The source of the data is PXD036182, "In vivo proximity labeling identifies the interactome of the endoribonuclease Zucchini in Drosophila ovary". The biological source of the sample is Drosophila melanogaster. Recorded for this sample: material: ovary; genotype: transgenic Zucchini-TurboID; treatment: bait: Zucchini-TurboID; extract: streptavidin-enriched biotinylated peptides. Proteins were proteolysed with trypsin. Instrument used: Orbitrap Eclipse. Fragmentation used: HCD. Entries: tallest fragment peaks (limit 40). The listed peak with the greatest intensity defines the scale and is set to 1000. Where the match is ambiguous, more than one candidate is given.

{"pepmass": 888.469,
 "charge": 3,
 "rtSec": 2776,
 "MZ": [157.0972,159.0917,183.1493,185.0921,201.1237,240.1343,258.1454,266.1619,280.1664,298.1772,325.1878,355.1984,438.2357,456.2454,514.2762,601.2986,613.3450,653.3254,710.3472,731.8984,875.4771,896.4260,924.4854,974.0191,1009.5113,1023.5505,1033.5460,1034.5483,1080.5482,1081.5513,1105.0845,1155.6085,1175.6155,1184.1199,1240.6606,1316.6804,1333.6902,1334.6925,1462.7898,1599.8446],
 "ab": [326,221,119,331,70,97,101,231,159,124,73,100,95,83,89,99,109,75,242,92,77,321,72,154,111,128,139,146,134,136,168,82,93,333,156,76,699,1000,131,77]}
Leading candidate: SPLGTYVVTFHKPGVAIWGGSSFQK (0.90)
Monoisotopic mass: 2662.3908 Da; Protein match: Eukaryotic translation initiation factor 3 subunit B (eIF3b, Q0E940); Location: 219-243; Taxon: Drosophila melanogaster; Observed mass: 2662.385 Da; Residues whose order the peaks leave open: S1-P2, Y6-K12, P13-V15, S21-K25
Assignments: 157.10 a2, 159.09 Imm-W, 185.09 b2, 201.12 int VT, 258.15 y2-NH3, 266.16 int HK, 280.17 b3-H2O, 298.18 b3, 325.19 int PGVA, 355.20 b4, 438.24 b5-H2O, 456.25 b5, 514.28 int TFHK, 601.30 b6-H2O, 653.33 y6, 710.35 y7, 896.43 y8, 1009.51 y9, 1034.55 b20++, 1080.55 y10, 1081.55 y10 isotope, 1333.69 y13, 1334.69 y13 isotope